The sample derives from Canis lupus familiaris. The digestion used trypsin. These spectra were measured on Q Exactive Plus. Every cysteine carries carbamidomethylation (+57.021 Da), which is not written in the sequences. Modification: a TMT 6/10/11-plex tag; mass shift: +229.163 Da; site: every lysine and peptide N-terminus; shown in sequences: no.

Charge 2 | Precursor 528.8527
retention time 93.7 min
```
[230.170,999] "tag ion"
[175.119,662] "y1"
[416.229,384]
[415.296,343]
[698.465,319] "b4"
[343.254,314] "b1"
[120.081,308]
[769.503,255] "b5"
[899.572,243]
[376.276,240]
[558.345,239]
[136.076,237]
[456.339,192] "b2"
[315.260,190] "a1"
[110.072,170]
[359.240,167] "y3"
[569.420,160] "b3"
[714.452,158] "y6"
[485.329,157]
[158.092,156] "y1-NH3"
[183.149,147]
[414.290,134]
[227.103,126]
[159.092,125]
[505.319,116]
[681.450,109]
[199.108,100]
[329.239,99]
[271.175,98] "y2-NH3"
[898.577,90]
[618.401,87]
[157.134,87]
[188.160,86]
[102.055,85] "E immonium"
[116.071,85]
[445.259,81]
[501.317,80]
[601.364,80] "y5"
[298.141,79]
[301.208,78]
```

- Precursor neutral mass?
  1055.691 Da, where the mass equals 2 times (m/z − 1.00728).

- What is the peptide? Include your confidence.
  IILEALR
Confidence: high
Other candidates: nothing close

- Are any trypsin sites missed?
  Missed cleavages: none.

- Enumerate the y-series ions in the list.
  y1, y3, y5 and y6.

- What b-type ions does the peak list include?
  b1, b2, b3, b4 and b5.

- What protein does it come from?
  Secretogranin-2 (SCG2, A0A8I3NTU0), residues 115 to 121 (not unique: other genes encoding it, 5).